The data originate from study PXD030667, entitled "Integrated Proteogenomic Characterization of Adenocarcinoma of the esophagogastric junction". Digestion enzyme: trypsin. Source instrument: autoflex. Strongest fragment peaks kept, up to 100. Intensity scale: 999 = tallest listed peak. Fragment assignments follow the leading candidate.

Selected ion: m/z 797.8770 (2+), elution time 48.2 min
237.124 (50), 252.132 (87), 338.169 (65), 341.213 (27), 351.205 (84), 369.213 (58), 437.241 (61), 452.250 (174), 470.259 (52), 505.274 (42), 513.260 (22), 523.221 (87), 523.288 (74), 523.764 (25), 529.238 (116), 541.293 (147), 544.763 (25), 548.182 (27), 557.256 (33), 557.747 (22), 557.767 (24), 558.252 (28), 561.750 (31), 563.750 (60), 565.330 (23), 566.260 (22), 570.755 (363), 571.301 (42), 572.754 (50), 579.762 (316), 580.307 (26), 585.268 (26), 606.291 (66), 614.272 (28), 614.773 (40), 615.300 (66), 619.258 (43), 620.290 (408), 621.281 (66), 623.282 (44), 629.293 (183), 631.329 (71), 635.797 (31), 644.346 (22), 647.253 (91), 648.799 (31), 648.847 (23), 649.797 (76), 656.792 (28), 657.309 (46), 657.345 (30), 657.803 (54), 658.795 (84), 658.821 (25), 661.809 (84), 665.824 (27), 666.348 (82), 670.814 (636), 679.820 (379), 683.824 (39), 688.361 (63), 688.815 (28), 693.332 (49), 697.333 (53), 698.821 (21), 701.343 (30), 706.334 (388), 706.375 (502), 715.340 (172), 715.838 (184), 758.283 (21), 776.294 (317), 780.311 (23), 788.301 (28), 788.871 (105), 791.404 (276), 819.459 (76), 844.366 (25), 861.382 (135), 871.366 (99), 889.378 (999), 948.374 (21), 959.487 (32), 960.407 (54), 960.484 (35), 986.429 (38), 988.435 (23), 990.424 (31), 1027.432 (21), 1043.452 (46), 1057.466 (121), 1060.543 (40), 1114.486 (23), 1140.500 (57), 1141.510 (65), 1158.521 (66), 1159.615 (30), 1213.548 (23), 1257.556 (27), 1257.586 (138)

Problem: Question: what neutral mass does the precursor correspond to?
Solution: First m/z − 1.00728, then × 2: 1593.739 Da.

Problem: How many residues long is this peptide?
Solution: Length: 14 residues.

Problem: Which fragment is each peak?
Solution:
- y2, 237.12
- y3, 338.17
- int PATV, 369.21
- y4, 437.24
- int PATVT, 470.26
- b9(2+), 529.24
- int PATVTA, 541.29
- b4, 548.18
- b10-H2O(2+), 570.76
- b10(2+), 579.76
- b11-H3PO4(2+), 580.31
- a5, 619.26
- b11-H2O(2+), 620.29
- b11(2+), 629.29
- b5, 647.25
- b13-H3PO4(2+), 666.35
- b12-H2O(2+), 670.81
- b12(2+), 679.82
- y7-H2O, 688.36
- b13-H2O(2+), 706.33
- y7, 706.38
- b13(2+), 715.34
- b13(2+)+i, 715.84
- b6-H2O, 758.28
- b6, 776.29
- precursor-H2O(2+), 788.87
- b7-H3PO4, 791.40
- y8, 819.46
- a7, 861.38
- b7-H2O, 871.37
- b7, 889.38
- b9-H3PO4, 959.49
- b9-H3PO4+i, 960.48
- b8, 986.43
- b9, 1057.47
- b10-H3PO4, 1060.54
- b10-H2O, 1140.50
- b10-H2O+i, 1141.51
- b10, 1158.52
- b11-H3PO4, 1159.62
- b11, 1257.59

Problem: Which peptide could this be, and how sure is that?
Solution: HKS[Phospho]DVEIPATVTAF (firm)